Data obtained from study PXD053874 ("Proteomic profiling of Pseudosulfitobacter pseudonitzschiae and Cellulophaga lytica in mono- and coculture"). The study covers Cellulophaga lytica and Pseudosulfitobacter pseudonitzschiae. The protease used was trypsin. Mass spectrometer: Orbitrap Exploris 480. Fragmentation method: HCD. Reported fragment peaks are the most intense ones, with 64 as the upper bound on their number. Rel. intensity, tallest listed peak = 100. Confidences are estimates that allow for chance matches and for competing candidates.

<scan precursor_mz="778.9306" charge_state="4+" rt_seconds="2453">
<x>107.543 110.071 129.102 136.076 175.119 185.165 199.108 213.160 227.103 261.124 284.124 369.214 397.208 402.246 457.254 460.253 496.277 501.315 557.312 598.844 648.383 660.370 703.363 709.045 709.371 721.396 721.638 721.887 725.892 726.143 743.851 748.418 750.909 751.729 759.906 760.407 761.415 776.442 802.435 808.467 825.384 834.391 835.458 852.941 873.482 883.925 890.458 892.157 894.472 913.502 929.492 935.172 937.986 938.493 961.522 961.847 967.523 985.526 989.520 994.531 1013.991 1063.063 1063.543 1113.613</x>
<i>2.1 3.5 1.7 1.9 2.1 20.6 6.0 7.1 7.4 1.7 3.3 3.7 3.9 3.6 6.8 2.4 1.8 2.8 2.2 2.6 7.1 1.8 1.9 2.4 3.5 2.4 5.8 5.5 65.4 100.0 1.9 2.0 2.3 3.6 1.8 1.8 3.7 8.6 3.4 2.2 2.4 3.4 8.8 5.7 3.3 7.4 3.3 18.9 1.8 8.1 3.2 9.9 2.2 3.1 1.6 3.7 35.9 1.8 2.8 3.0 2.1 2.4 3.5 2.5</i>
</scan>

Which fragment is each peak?
726.143 -> y26⁴⁺ M+1, 725.892 -> y26⁴⁺, 967.523 -> y26³⁺, 185.165 -> a2, 892.157 -> y24³⁺, 935.172 -> y25³⁺, 835.458 -> y22³⁺, 776.442 -> y7, 913.502 -> y8, 213.160 -> b2, 648.383 -> y6, 457.254 -> y8²⁺, 852.941 -> y15²⁺, 397.208 -> internal PEGI, 402.246 -> y4, 110.071 -> imm H, 802.435 -> y21³⁺, 284.124 -> internal PEG, 501.315 -> y5, 989.520 -> y17-H2O²⁺, 1113.613 -> y10, 750.909 -> y13-H2O²⁺, 557.312 -> y10²⁺, 175.119 -> y1, 703.363 -> y12²⁺, 136.076 -> imm Y, 760.407 -> y13²⁺ M+1, 496.277 -> b5, 759.906 -> y13²⁺

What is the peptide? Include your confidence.
LVPEGIVGRVPYKGELYESIHQFVGGLR (confidence 99%)
Likely co-fragmented peptide: KLQYFDHEINESYVPYVVETSIGLDR [z=4] - 460.253 -> y4, 660.370 -> y6, 761.415 -> y7, 890.458 -> y8